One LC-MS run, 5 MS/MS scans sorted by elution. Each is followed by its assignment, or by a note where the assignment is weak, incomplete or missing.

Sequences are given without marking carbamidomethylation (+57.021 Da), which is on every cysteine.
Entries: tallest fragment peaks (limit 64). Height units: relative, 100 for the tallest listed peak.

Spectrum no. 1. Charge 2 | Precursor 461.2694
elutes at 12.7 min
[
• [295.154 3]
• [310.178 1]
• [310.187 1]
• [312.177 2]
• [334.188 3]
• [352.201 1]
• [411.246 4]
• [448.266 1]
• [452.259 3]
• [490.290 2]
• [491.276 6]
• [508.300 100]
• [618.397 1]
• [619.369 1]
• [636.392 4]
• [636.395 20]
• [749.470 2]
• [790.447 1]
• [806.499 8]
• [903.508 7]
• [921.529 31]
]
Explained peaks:
| m/z | ion |
|---|---|
| 312.18 | y2 |
| 411.25 | y3 |
| 508.30 | y4 |
| 636.40 | y5 |
| 749.47 | y6 |
| 806.50 | y7 |
| 295.15 | y2-NH3 |
| 490.29 | y4-H2O |
| 491.28 | y4-NH3 |
| 619.37 | y5-NH3 |
| 310.19 | y5-NH3^2 |
| 452.26 | p-H2O^2 |
| 921.53 | p |
| 334.19 | int(PVH) |
Potential peptides:
#1 DGLKPVHR (secure)
Matched intensity: 92% | Source protein: DNA topoisomerase 4 subunit A (parC, O54478) | Position in protein: 49-56 | Residues the ladder does not order: H7-R8

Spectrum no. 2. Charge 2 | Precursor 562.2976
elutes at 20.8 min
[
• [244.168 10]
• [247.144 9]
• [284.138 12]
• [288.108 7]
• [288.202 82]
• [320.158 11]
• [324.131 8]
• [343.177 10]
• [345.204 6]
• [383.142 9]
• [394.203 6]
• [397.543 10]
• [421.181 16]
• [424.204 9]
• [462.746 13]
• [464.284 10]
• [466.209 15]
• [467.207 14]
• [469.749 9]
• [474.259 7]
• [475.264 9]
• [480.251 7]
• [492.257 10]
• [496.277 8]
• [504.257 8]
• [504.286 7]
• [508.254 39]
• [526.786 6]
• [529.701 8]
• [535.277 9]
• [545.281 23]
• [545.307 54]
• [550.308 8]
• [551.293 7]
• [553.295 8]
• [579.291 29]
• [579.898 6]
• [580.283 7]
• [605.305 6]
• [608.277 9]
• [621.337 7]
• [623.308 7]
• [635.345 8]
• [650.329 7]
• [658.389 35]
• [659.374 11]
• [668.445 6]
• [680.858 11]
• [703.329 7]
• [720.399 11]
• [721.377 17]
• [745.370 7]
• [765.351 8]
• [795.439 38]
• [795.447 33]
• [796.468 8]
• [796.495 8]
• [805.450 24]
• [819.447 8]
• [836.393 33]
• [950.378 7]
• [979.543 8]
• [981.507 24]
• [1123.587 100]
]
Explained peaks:
| m/z | ion |
|---|---|
| 288.20 | y2 |
| 474.26 | y4 |
| 545.31 | y5 |
| 658.39 | y6 |
| 795.45 | y7 |
| 462.75 | y8^2 |
| 981.51 | y9 |
| 526.79 | y10^2 |
| 466.21 | b5 |
| 579.29 | b6 |
| 650.33 | b7 |
| 721.38 | b8 |
| 836.39 | b9 |
| 551.29 | a6 |
| 553.30 | p-H2O^2 |
| 1123.59 | p |
| 324.13 | int(GEH) |
Potential peptides:
#1 AAGEHLAADIR (secure)
Matched intensity: 49% | Source protein: alpha-L-rhamnosidase (CCNA_01029, A0A0H3C8G4) | Position in protein: 849-859 | Residues the ladder does not order: I10-R11

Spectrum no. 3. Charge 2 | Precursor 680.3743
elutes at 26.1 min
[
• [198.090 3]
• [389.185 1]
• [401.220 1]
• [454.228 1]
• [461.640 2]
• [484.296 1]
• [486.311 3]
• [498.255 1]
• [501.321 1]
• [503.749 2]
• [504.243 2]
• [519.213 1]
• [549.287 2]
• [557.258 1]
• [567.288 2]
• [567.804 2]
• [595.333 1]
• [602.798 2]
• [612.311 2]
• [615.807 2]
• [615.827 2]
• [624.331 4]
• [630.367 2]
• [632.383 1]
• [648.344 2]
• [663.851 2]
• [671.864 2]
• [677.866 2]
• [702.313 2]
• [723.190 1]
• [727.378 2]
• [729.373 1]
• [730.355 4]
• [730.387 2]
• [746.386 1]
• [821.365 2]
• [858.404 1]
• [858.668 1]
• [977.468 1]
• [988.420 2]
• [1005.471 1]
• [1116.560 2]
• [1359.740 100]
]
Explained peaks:
| m/z | ion |
|---|---|
| 501.32 | y4 |
| 630.37 | y5 |
| 1005.47 | y8 |
| 567.29 | y9^2 |
| 486.31 | b4 |
| 730.39 | b6 |
| 484.30 | y4-NH3 |
| 727.38 | y6-H2O |
| 1116.56 | y9-NH3 |
| 671.86 | p-NH3^2 |
| 1359.74 | p |
Potential peptides:
#1 LLKMEDELRGR (probable)
Matched intensity: 68% | Source protein: Chaperone protein ClpB (clpB, Q9A9T4) | Position in protein: 557-567 | Residues the ladder does not order: E5-D6, L8-R11

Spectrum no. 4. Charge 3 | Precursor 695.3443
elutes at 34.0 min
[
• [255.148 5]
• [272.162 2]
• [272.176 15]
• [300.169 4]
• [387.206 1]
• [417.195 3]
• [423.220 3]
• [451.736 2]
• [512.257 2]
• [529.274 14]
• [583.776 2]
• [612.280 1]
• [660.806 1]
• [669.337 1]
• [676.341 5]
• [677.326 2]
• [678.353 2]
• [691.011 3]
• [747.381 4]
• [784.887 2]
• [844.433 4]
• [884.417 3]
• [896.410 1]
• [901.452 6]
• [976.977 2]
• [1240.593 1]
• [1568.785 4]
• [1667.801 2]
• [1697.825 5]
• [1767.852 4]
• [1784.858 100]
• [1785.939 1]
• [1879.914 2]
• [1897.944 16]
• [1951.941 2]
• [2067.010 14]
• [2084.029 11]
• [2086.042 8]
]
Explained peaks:
| m/z | ion |
|---|---|
| 529.27 | y4 |
| 676.34 | y5 |
| 747.38 | y6 |
| 844.43 | y7 |
| 901.45 | y8 |
| 1568.79 | y14 |
| 784.89 | y14^2 |
| 1697.83 | y15 |
| 1784.86 | y16 |
| 1897.94 | y17 |
| 300.17 | b2 |
| 387.21 | b3 |
| 1240.59 | b11 |
| 669.34 | b12^2 |
| 884.42 | y8-NH3 |
| 1767.85 | y16-NH3 |
| 1879.91 | y17-H2O |
| 583.78 | b10-NH3^2 |
| 272.18 | a2 |
| 2084.03 | p |
Potential peptides:
#1 WISEGRPIEDGPAFPQER (secure)
Matched intensity: 78% | Source protein: 3-mercaptopyruvate sulfurtransferase (CCNA_01492, A0A0H3C879) | Position in protein: 127-144 | Residues the ladder does not order: G5-D10, P15-R18

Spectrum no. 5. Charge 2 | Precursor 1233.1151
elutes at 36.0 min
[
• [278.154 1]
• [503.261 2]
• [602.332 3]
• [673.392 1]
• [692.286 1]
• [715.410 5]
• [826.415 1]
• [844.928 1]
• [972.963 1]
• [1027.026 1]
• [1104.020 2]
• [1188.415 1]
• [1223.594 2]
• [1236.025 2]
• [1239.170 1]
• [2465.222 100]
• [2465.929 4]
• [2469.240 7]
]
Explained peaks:
| m/z | ion |
|---|---|
| 503.26 | b5 |
| 602.33 | b6 |
| 715.41 | b7 |
| 2465.22 | p |
Potential peptides:
#1 GGKPYVIPGGGSNTVGALGYVDCAR (uncertain)

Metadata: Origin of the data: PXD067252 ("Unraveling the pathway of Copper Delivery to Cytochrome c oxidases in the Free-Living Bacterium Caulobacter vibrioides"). Sample: Caulobacter vibrioides NA1000. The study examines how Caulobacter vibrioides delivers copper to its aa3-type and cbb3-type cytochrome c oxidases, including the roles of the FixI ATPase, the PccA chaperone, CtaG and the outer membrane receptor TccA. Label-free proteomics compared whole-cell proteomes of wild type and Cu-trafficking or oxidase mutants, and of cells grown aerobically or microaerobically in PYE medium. Sample details: strain: NA1000; material: whole cells. The proteins underwent trypsin digestion. Acquired on timsTOF Pro.